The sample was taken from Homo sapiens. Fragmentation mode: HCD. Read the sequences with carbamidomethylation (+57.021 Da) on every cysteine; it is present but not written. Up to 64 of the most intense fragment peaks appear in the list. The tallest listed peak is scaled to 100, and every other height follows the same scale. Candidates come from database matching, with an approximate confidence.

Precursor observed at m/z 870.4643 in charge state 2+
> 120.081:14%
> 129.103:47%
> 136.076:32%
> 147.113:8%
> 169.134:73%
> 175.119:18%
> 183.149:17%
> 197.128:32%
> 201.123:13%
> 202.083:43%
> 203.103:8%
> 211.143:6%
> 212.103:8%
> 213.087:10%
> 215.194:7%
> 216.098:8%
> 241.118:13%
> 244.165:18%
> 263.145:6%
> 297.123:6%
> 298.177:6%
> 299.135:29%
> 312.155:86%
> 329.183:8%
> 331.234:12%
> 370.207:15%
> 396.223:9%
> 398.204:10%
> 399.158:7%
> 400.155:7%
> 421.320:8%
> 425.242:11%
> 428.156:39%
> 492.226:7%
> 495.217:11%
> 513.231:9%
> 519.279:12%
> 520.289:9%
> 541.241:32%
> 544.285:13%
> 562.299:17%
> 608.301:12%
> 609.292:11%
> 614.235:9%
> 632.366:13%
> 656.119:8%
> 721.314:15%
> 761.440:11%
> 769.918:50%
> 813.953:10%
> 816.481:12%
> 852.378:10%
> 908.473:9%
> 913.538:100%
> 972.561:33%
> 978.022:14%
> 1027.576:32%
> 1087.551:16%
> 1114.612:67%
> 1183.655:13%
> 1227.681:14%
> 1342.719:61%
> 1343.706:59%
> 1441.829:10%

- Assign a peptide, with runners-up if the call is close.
  1) SNPVDLSNPAIISSTPK | 0.99

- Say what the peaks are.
  m/z 129.103: y1-H2O
m/z 147.113: y1
m/z 202.083: b2
m/z 244.165: y2
m/z 299.135: b3
m/z 312.155: int PVD
m/z 370.207: a4
m/z 396.223: int NPAI
m/z 398.204: b4
m/z 425.242: int PVDL
m/z 495.217: b5-H2O
m/z 513.231: b5
m/z 519.279: y5
m/z 608.301: b6-H2O
m/z 609.292: b6-NH3
m/z 632.366: y6
m/z 769.918: y15^2
m/z 816.481: y8
m/z 913.538: y9
m/z 1027.576: y10
m/z 1114.612: y11
m/z 1227.681: y12
m/z 1342.719: y13

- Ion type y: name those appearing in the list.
  y1, y2, y5, y6, y8, y9, y10, y11, y12, y13 and y15.

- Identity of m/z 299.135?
  The peak at m/z 299.135 is the ion b3, which here means the first 3 residues (SNP), charge 1+.

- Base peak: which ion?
  m/z 913.538, ion y9, the last 9 residues (PAIISSTPK), charge 1+.

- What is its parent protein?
  Ral GTPase-activating protein subunit beta (RALGAPB, Q86X10), residues 291 to 307.